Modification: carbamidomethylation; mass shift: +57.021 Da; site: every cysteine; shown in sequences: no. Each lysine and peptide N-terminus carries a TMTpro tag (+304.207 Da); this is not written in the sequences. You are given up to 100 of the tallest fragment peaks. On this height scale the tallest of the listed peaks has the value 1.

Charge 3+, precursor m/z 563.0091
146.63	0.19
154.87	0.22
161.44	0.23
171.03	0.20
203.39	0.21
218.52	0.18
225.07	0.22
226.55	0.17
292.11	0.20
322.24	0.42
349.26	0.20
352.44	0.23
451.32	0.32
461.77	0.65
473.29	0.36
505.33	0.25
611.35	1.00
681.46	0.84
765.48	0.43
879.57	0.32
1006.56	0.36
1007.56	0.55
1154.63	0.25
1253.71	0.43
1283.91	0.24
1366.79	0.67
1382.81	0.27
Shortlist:
- IVFTPTICK	confident
Modifications: only the fixed ones
Formula: C66[13C]14H133N13[15N]4O19S
Monoisotopic mass: 1686.0035 Da
Precursor mass error: +1.1 ppm
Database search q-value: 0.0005
Precursor neutral mass: 1686.005 Da
Order not fixed by the main ion series: I1-V2, T6-I7
Matched peaks: 451.32 is y1, 461.77 is y5 2+, 611.35 is y2, 681.46 is c3, 765.48 is b4, 879.57 is c5, 1006.56 is y6-NH3, 1007.56 is z6, 1154.63 is z7

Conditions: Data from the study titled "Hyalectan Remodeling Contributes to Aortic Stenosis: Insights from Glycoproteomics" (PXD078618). Sampled organism(s): Homo sapiens. Glycoproteomic profiling of human aortic valve leaflets to study extracellular matrix and proteoglycan (hyalectan) remodeling in calcific aortic valve disease. Control valves from transplant donors were compared with noncalcified and calcified regions of diseased valves, multiplexed by TMTpro labelling with a pooled reference channel. Recorded for this sample: material: aortic valve leaflet; extract: guanidine HCl extract, glycopeptide enriched (HILIC-Z); multiplexed groups: control valve, noncalcified and calcified regions of diseased valve, pooled reference. The enzyme used for digestion was trypsin. Note that the data were acquired on Orbitrap Ascend with EThcD fragmentation.